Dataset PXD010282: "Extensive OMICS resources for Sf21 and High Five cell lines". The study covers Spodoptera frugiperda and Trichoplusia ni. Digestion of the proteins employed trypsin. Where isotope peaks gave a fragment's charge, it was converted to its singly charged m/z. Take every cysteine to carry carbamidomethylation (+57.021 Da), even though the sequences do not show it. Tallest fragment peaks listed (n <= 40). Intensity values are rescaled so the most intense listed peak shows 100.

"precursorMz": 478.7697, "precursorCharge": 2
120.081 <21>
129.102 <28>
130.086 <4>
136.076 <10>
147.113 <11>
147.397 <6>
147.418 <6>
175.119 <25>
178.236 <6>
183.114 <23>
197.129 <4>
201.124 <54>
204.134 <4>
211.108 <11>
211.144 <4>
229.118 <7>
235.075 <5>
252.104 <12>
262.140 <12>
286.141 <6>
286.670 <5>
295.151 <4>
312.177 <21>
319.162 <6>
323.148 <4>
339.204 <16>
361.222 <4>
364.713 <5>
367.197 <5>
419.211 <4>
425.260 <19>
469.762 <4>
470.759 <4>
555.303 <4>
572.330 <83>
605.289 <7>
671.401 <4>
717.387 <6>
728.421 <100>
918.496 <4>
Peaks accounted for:
* 175.119 = y1
* 312.177 = y2
* 425.260 = y3
* 572.330 = y4
* 286.670 = y4++
* 671.401 = y5
* 728.421 = y6
* 364.713 = y6++
* 229.118 = b2
* 286.141 = b3
* 295.151 = y2-NH3
* 555.303 = y4-NH3
* 211.108 = b2-H2O
* 367.197 = b4-H2O
* 201.124 = a2
* 469.762 = parent-H2O++
* 120.081 = immonium F
Best candidate: EVGVFLHR
Reliability: very strong
Modified residues: none | Theoretical neutral mass: 955.5240 Da | Precursor error: +0.9 ppm | Intensity explained: 67% | Backbone bonds with an ion: 6 of 7 | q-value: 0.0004 | Protein: 2-oxoisovalerate dehydrogenase subunit alpha (LOC113500278, A0A7E5W834) | Protein positions: 153-160 | Organism: Trichoplusia ni | Precursor neutral mass: 955.525 Da